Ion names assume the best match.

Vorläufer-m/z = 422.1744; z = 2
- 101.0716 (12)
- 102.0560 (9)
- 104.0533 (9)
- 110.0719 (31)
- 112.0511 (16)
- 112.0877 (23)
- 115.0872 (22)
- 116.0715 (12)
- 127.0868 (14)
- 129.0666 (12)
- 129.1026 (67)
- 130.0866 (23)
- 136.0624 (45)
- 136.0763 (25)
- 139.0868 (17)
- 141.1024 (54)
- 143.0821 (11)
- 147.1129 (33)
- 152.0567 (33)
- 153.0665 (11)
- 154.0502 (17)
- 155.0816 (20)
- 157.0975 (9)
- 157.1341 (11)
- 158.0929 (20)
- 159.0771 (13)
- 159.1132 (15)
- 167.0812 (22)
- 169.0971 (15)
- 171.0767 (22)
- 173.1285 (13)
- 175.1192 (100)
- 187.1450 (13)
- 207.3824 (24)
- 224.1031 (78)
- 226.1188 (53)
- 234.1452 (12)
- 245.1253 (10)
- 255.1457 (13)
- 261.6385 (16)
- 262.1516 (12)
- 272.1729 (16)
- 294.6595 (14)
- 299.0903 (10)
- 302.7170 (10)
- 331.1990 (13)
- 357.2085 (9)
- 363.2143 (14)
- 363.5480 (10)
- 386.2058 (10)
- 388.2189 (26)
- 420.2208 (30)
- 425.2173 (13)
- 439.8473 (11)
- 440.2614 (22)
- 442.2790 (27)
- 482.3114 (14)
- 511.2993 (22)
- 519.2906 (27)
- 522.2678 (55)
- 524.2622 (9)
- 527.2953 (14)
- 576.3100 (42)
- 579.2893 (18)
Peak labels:
ion	m/z
y1	175.1192
y2	262.1516
y3	425.2173
y4	522.2678
y4++	261.6385
y5	579.2893
y1-NH3	158.0929
y2-NH3	245.1253
b2-H3PO4	167.0812
b3-H3PO4	224.1031
immonium R-NH3	112.0877
immonium Y	136.0763
Potential peptides:
1. S(+79.97)PGPYSR, 99%
Calculated mass: 842.3324 Da
Mass error: +2.2 ppm
Bonds covered: 5 of 6
Order taken from the database: S1-P2

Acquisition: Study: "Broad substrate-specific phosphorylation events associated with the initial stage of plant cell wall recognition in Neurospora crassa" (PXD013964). Material from Neurospora crassa was analysed. Conditions of this sample: strain: FGSC 2489; genotype: wild type; medium: Vogel's salts, pre-grown on 2% sucrose; treatment: glucomannodextrins; dose: 2 mM; time: 2 minute; extract: IMAC phosphopeptide enrichment. Acquisition instrument: Q Exactive.